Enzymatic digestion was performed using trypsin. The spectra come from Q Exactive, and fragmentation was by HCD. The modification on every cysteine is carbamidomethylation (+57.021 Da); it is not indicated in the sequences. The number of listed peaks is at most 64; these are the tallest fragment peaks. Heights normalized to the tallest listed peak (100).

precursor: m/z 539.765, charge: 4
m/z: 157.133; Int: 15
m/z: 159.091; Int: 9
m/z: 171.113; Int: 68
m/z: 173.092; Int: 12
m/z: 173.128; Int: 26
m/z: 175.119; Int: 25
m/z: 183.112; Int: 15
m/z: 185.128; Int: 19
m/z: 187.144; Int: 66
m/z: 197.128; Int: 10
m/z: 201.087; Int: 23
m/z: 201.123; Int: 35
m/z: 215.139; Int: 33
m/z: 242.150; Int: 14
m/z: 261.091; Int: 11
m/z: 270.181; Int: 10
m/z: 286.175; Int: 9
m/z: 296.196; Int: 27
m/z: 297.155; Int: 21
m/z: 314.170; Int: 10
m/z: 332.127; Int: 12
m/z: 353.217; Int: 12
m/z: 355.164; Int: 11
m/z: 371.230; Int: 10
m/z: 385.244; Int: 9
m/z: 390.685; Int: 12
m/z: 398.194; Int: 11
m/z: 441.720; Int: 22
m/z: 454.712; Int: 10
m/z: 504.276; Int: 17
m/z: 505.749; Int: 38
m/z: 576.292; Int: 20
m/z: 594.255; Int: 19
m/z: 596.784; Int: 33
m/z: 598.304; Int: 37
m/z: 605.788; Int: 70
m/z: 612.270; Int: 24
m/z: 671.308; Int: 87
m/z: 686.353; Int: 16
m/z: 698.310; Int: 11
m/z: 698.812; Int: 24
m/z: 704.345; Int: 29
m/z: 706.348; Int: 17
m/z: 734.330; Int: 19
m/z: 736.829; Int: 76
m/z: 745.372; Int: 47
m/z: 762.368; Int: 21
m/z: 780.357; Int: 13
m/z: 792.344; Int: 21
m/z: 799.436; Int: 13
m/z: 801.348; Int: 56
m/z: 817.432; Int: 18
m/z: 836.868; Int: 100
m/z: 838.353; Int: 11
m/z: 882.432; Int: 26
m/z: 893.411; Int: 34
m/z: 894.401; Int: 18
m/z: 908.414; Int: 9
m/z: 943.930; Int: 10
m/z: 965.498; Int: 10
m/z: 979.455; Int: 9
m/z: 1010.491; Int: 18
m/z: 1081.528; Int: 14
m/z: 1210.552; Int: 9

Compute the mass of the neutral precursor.
2155.031 Da, i.e. (m/z − 1.00728) × 4.

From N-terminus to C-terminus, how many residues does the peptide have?
Residues: 20.

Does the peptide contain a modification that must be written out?
No reportable modification.

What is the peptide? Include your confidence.
AVVTLAEMMEAGAHFGHQTR
Match confidence: almost certain
Other contenders: none

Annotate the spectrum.
y15++ (836.868) | y12++ (671.308) | y13++ (736.829) | y11++ (605.788) | b2 (171.113) | internal TL-CO (187.144) | y14++ (801.348) | y6 (745.372) | y9++ (505.749) | y5 (598.304) | internal VT (201.123) | y16++ (893.411) | y11-H2O++ (596.784) | internal TL (215.139) | internal VT-CO (173.128) | y7 (882.432) | y1 (175.119) | internal AE (201.087) | y7++ (441.720) | y14-H2O++ (792.344) | internal LA (185.128) | y9 (1010.491) | internal LA-CO (157.133) | internal VT-H2O (183.112) | y10 (1081.528) | internal AE-CO (173.092) | b4-H2O (353.217) | internal AEM (332.127) | internal EM (261.091) | internal TL-H2O (197.128) | y17++ (943.930) | b3 (270.181) | internal LAE (314.170) | b4 (371.230) | internal VTLA (385.244) | internal TLA (286.175)